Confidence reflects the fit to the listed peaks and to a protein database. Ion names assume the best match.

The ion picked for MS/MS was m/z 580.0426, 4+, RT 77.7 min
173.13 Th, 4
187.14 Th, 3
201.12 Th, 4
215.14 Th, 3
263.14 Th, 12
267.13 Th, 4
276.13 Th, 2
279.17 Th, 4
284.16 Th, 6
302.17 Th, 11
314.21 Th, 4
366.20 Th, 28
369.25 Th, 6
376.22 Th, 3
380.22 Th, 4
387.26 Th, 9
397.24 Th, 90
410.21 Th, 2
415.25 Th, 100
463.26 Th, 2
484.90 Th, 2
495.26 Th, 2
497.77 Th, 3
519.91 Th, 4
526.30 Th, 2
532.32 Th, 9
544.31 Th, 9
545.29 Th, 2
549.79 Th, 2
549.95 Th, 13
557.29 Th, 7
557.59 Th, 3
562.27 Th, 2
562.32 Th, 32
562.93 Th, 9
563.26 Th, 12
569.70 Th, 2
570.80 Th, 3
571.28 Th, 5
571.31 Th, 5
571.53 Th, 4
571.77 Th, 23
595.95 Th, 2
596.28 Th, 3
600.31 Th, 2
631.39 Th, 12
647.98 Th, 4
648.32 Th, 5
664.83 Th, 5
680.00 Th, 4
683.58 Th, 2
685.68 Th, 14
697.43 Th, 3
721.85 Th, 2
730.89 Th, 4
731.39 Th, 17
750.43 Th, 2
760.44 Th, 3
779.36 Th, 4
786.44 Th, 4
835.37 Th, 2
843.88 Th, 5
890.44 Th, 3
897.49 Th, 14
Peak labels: 263.14 -> y2 +PF; 376.22 -> y3 +L; 532.32 -> y4 +R; 631.39 -> y5 +V; 760.44 -> y6 +E; 495.26 -> y8 2+ +ND; 549.79 -> b9 2+; 600.31 -> b10 2+ +T; 664.83 -> b11 2+ +E; 721.85 -> b12 2+ +N; 779.36 -> b13 2+ +D; 519.91 -> b13 3+; 843.88 -> b14 2+ +E; 562.93 -> b14 3+; 595.95 -> b15 3+ +V; 647.98 -> b16 3+ +R; 685.68 -> b17 3+ +L; 835.37 -> b14-NH3 2+; 563.26 -> b14 3+ isotope; 596.28 -> b15 3+ isotope; 648.32 -> b16 3+ isotope
Hits: {"KERLPDDMLTENDEVRLPF": 0.99}
Modified residues: none
Molecular formula: C100H161N27O34S
Calculated monoisotopic mass: 2316.1420 Da
Backbone bonds with an ion: 9 of 18
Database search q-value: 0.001
Taxon: Chlamydomonas reinhardtii

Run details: The analysed material came from Chlamydomonas reinhardtii. The sample: run type: fraction series; strain: UTEX 90; material: whole-cell native extract; treatment: DSSO crosslinking (0.5 mM, 1 hour); extract: size exclusion chromatography fraction of native extract; fraction: SEC fraction 15. The protease here was chymotrypsin. Spectra were acquired by CID fragmentation; the instrument was Orbitrap Fusion Lumos.